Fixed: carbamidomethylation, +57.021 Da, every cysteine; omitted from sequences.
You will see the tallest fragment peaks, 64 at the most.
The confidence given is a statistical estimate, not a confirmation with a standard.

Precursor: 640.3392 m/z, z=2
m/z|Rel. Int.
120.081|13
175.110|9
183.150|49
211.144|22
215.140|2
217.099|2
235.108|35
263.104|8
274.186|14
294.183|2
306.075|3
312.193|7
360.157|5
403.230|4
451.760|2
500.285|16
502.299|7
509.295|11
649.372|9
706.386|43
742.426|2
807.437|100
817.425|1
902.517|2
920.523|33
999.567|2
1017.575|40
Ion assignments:
F immonium: 120.081
int PL-CO: 183.150
int PL: 211.144
int LT: 215.140
a2: 235.108
b2: 263.104
y2: 274.186
int PLT-H2O: 294.183
int PLT: 312.193
b3: 360.157
y3: 403.230
y8-H2O^2: 451.760
y9-H2O^2: 500.285
y4: 502.299
y9^2: 509.295
y5: 649.372
y6: 706.386
y7: 807.437
y8-H2O: 902.517
y8: 920.523
y9-H2O: 999.567
y9: 1017.575
Best hit: DFPLTGFVEVR
Estimated probability: 99%
Mods: none
Precursor mass error: +2.3 ppm
Intensity explained: 96%
Bond coverage: 8 of 10
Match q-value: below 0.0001
Protein: NADH-quinone oxidoreductase subunit C (nuoC, Q57DU9)
Protein positions: 148-158
Species: Brucella abortus
Neutral mass: 1278.664 Da

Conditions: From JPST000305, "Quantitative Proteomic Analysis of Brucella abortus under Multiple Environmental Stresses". Source species: Brucella abortus. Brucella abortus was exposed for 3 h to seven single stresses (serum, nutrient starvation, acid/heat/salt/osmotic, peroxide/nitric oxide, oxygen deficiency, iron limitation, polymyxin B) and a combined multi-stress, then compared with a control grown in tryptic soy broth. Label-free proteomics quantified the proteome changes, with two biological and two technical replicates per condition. The sample: strain: 104-M; material: cells. Protease used: trypsin. Measurements were performed with Q Exactive as the instrument.